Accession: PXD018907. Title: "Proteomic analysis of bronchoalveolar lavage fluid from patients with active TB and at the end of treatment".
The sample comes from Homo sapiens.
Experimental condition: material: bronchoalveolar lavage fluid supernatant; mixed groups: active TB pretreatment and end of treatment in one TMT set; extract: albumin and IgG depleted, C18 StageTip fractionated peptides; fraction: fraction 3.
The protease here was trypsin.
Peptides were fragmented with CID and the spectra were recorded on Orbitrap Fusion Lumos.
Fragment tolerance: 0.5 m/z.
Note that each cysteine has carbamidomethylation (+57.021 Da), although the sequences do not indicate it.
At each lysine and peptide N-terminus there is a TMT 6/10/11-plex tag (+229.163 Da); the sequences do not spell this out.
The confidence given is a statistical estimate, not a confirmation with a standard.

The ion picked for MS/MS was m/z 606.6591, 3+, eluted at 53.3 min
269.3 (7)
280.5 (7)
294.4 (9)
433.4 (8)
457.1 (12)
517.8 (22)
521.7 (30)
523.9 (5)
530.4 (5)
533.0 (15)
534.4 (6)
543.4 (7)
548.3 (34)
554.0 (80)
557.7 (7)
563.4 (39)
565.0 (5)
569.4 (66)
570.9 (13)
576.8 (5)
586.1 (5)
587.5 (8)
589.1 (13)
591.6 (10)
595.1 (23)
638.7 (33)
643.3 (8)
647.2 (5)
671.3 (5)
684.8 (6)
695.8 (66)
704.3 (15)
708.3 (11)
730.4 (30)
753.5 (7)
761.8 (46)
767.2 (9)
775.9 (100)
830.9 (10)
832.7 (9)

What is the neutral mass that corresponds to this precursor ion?
First m/z − 1.00728, then × 3: 1816.955 Da.

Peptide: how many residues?
The peptide is 11 residues long.

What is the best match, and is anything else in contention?
KPVEEYANCHL (95%)

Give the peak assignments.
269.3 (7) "y2"
280.5 (7) "none"
294.4 (9) "b1++"
433.4 (8) "none"
457.1 (12) "b4++"
517.8 (22) "none"
521.7 (30) "b5++"
523.9 (5) "none"
530.4 (5) "none"
533.0 (15) "none"
534.4 (6) "none"
543.4 (7) "y4"
548.3 (34) "none"
554.0 (80) "none"
557.7 (7) "none"
563.4 (39) "b10+++"
565.0 (5) "none"
569.4 (66) "none"
570.9 (13) "none"
576.8 (5) "none"
586.1 (5) "none"
587.5 (8) "b1"
589.1 (13) "none"
591.6 (10) "none"
595.1 (23) "none"
638.7 (33) "b7++"
643.3 (8) "none"
647.2 (5) "none"
671.3 (5) "none"
684.8 (6) "none"
695.8 (66) "b8++"
704.3 (15) "none"
708.3 (11) "none"
730.4 (30) "none"
753.5 (7) "none"
761.8 (46) "none"
767.2 (9) "none"
775.9 (100) "none"
830.9 (10) "none"
832.7 (9) "none"

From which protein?
Serotransferrin (TF, P02787), residues 588 to 598.